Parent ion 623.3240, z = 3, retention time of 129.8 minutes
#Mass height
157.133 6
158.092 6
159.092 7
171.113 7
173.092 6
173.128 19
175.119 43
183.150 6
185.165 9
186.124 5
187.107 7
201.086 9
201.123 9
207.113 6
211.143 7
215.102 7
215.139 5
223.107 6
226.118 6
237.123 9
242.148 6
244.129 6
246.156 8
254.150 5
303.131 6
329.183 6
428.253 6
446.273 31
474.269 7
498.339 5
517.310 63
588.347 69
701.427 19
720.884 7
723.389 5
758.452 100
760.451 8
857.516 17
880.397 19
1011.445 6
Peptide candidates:
#1 YSTNLTAEMVGLAATVAR (99%)
Chemical formula: C80H134N22O27S
Theoretical neutral mass: 1866.9509 Da
Precursor mass error: -0.4 ppm
Share of listed intensity explained: 81%
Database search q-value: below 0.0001
Protein: D-alanyl-D-alanine carboxypeptidase/D-alanyl-D-alanine-endopeptidase (dacB, Q5LW91)
Species: Ruegeria pomeroyi
Order not fixed by the main ion series: Y1-E8, T15-V16
Fragment assignments:
158.092: y(1)-NH3+
171.113: internal-GL
173.092: internal-TA
173.128: internal-TV-CO
175.119: y(1)+
201.086: internal-AE
201.123: internal-TV
215.139: internal-LT
223.107: a(2)+
226.118: internal-AAT-H2O
242.148: internal-GLA
244.129: internal-AAT
246.156: y(2)+
303.131: internal-STN
329.183: internal-TNL
446.273: y(4)+
517.310: y(5)+
588.347: y(6)+
701.427: y(7)+
758.452: y(8)+
857.516: y(9)+
880.397: b(8)+
1011.445: b(9)+

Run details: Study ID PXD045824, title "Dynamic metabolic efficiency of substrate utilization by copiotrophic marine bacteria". Species in the dataset: Alteromonas macleodii and Ruegeria pomeroyi DSS-3. Conditions of this sample: strain: DSS-3; material: cells; medium: acetate. Digestion enzyme: trypsin. For these measurements the instrument was Orbitrap Fusion.